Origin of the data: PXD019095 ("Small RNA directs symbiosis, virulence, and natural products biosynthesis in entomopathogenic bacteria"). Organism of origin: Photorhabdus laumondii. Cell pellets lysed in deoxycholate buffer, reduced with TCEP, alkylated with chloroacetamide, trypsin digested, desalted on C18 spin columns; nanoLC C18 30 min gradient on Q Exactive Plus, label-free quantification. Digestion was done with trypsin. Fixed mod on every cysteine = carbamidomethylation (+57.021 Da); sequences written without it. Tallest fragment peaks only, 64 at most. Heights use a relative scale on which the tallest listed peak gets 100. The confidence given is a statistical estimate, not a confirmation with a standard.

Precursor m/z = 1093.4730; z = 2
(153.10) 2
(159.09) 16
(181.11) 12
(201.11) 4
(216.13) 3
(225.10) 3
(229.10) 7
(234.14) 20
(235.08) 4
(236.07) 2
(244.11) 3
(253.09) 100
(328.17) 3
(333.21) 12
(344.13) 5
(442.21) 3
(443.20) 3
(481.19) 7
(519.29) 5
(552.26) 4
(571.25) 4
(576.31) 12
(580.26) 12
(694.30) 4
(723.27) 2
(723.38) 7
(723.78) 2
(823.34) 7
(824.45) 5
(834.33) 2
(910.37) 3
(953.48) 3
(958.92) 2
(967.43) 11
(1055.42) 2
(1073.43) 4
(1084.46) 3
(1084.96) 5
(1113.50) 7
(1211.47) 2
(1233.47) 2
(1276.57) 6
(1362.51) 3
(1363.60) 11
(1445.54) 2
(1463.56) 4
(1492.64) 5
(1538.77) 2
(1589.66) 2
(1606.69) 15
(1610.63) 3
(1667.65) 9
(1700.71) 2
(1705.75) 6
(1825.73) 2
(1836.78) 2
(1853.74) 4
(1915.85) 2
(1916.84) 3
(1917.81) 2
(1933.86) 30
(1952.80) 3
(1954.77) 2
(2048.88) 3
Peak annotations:
y(2)+ 234.14
y(3)+ 333.21
y(4)+ 519.29
y(5)+ 576.31
y(6)+ 723.38
y(8)+ 953.48
y(9)+ 1113.50
y(10)+ 1276.57
y(11)+ 1363.60
y(12)+ 1492.64
y(13)+ 1606.69
y(14)+ 1705.75
y(16)+ 1933.86
y(16)++ 967.43
y(17)+ 2048.88
b(2)+ 253.09
b(4)+ 481.19
b(5)+ 580.26
b(6)+ 694.30
b(7)+ 823.34
b(8)+ 910.37
b(9)+ 1073.43
b(10)+ 1233.47
b(11)+ 1362.51
b(12)+ 1463.56
b(13)+ 1610.63
b(14)+ 1667.65
b(14)++ 834.33
b(15)+ 1853.74
b(16)+ 1952.80
y(2)-H2O+ 216.13
y(13)-NH3+ 1589.66
y(16)-H2O+ 1915.85
y(16)-NH3++ 958.92
b(2)-H2O+ 235.08
b(9)-H2O+ 1055.42
b(12)-H2O+ 1445.54
b(12)-H2O++ 723.27
b(12)-NH3++ 723.78
a(2)+ 225.10
a(5)+ 552.26
a(15)+ 1825.73
prec-H2O++ 1084.46
prec-NH3++ 1084.96
internal PM-CO 201.11
internal PM 229.10
internal GW 244.11
internal PMV 328.17
internal DPM 344.13
internal PMVN 442.21
internal DPMV 443.20
internal PMVNE 571.25
W immonium 159.09
y(16)-H2O+ M+1 1916.84
y(16)-H2O+ M+2 1917.81
Ranking:
#1 HDPMVNESYCETFGWVSK [almost certain]
Modified residues: only the fixed ones
Molecular formula: C96H136N24O31S2
Monoisotopic mass: 2184.9245 Da
Precursor mass error: +3.2 ppm
Share of listed intensity explained: 93%
Bonds covered: 15 of 17
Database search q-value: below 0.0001
Species: Photorhabdus laumondii
Precursor neutral mass: 2184.931 Da
Residues whose order the peaks leave open: P3-M4, S17-K18